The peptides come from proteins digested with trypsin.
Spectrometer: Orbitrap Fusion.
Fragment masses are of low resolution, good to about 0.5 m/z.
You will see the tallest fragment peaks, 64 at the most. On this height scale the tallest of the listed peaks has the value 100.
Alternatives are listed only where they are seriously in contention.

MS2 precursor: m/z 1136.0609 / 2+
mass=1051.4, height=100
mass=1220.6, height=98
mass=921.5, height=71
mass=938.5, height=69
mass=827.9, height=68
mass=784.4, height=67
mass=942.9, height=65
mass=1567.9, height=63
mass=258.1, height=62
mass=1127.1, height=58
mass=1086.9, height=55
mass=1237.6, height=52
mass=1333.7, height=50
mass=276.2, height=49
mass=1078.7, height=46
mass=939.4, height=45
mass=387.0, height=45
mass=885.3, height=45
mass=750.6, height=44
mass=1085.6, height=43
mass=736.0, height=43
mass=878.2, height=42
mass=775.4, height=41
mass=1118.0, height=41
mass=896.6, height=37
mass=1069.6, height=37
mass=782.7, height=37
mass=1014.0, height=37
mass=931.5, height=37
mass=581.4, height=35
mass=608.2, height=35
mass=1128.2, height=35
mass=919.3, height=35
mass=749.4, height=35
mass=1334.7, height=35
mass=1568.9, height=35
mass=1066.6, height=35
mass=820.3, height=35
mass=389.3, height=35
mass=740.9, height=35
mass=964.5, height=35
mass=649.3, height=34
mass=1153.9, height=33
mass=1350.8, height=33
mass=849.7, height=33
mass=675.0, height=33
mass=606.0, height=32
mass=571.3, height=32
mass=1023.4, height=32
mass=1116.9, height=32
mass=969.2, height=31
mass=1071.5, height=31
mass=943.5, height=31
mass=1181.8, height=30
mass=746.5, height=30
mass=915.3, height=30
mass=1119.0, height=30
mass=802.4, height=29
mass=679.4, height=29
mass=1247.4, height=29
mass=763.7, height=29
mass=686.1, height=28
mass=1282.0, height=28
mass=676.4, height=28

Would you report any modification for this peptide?
Affirmative: carbamidomethylation on C15.

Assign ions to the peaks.
276.2: y2 +EK
389.3: y3 +L
820.3: y7
921.5: y8 +T
1220.6: y11 +GEI
1333.7: y12 +L
736.0: y13²⁺ +H
1567.9: y14 +P
784.4: y14²⁺
827.9: y15²⁺ +S
938.5: b9
1051.4: b10 +L
1237.6: b12 +GE
1350.8: b13 +I
802.4: y7-H2O
686.1: b7-H2O
1127.1: precursor-H2O²⁺
939.4: b9 M+1
1334.7: y12 M+1
1568.9: y14 M+1

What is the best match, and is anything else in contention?
AVTDTESPHLGEITC(cam)GTLLEK
Confidence in the match: confident, 99%